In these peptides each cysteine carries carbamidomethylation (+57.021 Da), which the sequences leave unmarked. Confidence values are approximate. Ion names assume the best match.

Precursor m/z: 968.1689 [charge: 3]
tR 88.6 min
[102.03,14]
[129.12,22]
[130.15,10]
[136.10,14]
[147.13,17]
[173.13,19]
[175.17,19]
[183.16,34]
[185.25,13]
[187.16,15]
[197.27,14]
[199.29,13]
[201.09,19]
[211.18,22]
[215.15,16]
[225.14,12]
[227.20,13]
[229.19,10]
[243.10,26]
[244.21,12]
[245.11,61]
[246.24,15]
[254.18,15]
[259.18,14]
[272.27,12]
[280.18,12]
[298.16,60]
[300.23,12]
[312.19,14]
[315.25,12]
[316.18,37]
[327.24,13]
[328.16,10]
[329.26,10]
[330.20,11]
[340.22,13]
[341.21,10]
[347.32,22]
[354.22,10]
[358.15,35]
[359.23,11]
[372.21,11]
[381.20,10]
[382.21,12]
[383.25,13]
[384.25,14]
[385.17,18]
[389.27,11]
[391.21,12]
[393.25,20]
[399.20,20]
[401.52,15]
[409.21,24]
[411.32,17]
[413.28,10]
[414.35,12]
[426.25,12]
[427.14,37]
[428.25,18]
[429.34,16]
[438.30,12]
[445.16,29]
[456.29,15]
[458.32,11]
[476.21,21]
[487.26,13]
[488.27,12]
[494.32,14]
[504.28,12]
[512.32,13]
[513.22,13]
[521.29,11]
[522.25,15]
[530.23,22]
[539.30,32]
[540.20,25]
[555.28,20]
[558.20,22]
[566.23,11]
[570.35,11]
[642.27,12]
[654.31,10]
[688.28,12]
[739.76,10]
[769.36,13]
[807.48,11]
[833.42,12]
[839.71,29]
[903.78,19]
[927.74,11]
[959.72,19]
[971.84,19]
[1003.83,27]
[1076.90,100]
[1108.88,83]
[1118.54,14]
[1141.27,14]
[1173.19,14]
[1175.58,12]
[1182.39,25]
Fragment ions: [(147.13, "y1"), (347.32, "y3"), (476.21, "y4"), (833.42, "y7"), (839.71, "y14++"), (903.78, "y15++"), (1003.83, "y17++"), (1108.88, "y19++"), (1173.19, "y20++"), (201.09, "b2"), (316.18, "b3"), (445.16, "b4"), (558.20, "b5"), (129.12, "y1-H2O"), (329.26, "y3-H2O"), (183.16, "b2-H2O"), (298.16, "b3-H2O"), (427.14, "b4-H2O"), (102.03, "a1"), (173.13, "a2"), (136.10, "immonium Y")]
Best match: EADELEPLSIQPIYRPFAPM(ox)IETVK - high
Monoisotopic mass: 2901.4834 Da | Bonds covered: 12 of 24 | Observed mass: 2901.485 Da | Order taken from the database: E1-A2, P7-L8, S9-I10, P12-A18, P19-I21, T23-V24

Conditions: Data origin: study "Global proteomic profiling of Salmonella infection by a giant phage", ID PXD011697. Experimental condition: organism: Salmonella enterica serovar Typhimurium; material: cells; medium: M9CA medium with glucose. For digestion, trypsin was used. Data acquired on Orbitrap Fusion Lumos. Fragments were measured at unit resolution, so match them within 0.5 m/z.